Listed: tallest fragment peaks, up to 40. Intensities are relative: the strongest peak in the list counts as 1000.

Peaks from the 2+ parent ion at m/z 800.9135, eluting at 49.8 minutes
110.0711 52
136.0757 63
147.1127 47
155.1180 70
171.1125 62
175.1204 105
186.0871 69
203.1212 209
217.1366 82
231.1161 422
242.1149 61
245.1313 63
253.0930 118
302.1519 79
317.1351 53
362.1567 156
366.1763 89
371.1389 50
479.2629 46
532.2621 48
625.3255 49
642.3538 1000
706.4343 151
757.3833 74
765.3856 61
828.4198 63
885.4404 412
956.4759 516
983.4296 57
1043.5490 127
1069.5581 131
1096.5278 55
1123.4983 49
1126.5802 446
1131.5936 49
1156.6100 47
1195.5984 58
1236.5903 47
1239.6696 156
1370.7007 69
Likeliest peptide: VMMLGLAGADPEQLR
Certainty: very high
Chemical formula: C68H117N19O21S2 | Calculated monoisotopic mass: 1599.8113 Da | Share of listed intensity explained: 74% | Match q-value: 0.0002 | Protein's organism: Bos taurus | Order taken from the database: V1-M2, P11-L14
Explained peaks:
- 175.1204: y1
- 642.3538: y5
- 757.3833: y6
- 828.4198: y7
- 885.4404: y8
- 956.4759: y9
- 1069.5581: y10
- 1126.5802: y11
- 1239.6696: y12
- 1370.7007: y13
- 231.1161: b2
- 362.1567: b3
- 532.2621: b5
- 625.3255: y5-NH3
- 203.1212: a2
- 171.1125: internal LG
- 217.1366: internal ML-CO
- 245.1313: internal ML
- 302.1519: internal MLG

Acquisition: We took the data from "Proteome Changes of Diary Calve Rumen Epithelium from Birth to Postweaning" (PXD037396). The sample under study is from Bos taurus. Experimental condition: strain: Holstein; material: rumen epithelium. Digestion protease: trypsin. For these measurements the instrument was Q Exactive HF and fragmentation was done by HCD.